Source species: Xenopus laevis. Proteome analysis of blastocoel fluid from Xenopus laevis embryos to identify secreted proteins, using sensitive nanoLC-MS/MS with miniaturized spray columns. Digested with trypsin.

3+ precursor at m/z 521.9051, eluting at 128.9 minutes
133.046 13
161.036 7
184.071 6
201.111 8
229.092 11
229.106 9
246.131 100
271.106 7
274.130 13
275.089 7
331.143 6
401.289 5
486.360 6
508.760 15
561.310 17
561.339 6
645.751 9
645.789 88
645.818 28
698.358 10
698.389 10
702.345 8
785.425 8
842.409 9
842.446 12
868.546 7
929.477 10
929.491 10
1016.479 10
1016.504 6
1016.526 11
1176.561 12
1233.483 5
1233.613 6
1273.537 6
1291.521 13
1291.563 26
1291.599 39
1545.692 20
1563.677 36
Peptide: C[+57.0215]LGGC[+57.0215]SSGSHC[+57.0215]LLR - possible or C[+57.0215]IGGC[+57.0215]SSGSHC[+57.0215]LLR - possible
Leucine and isoleucine cannot be told apart here.
Neutral mass: 1562.693 Da
Explained peaks (top candidate): 246.131 = a2, 645.789 = y12(2+), 561.310 = y4, 508.760 = y9(2+), 274.130 = b2, 133.046 = a1, 842.446 = y7, 1176.561 = y10, 698.389 = y5, 929.477 = y8, 702.345 = y13(2+), 785.425 = y6, 275.089 = GGC[+57.0215] internal, 1233.613 = y11, 1273.537 = y12-NH3, 331.143 = b3, 1016.504 = y9, 401.289 = y3